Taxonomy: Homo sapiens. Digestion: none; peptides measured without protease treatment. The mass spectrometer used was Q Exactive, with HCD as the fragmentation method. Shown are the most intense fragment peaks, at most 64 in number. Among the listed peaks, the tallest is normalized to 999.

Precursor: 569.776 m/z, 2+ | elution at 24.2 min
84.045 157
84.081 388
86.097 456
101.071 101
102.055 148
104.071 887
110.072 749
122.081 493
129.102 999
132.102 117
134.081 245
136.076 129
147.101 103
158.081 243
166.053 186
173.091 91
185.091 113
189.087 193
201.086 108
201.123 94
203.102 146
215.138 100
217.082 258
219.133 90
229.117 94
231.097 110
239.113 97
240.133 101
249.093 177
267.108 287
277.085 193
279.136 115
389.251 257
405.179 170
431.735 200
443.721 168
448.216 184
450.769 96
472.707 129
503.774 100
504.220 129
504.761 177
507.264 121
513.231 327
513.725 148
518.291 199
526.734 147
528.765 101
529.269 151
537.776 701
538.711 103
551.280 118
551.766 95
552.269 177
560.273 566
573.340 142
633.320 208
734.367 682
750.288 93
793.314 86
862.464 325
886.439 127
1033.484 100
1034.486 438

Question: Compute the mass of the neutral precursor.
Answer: 1137.537 Da, the result of (m/z minus 1.00728) times 2.

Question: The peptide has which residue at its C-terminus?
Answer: L/I, leucine or isoleucine.

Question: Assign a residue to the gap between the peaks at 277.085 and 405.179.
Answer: It works out to 128.094, which fits lysine (K) (residue mass 128.095).

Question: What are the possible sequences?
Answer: M(+15.99)EKTDETRL (99%)

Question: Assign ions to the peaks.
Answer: 84.045 is immonium E-H2O | 84.081 is immonium K-NH3 | 86.097 is immonium L/I | 102.055 is immonium E | 132.102 is y_1 | 249.093 is a_2 | 277.085 is b_2 | 389.251 is y_3 | 405.179 is b_3 | 431.735 is y_7++ | 504.220 is b_8++ | 518.291 is y_4 | 537.776 is parent-CH4SO++ | 633.320 is y_5 | 734.367 is y_6 | 750.288 is b_6 | 862.464 is y_7

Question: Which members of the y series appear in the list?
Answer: y1, y3, y4, y5, y6 and y7.

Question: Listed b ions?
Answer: b2, b3, b6 and b8.

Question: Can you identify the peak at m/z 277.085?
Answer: The peak at m/z 277.085 is b_2: the first 2 residues (ME), charge 1+.

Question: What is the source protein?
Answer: HMG box transcription factor BBX (BBX, Q8WY36), residues 342 to 350.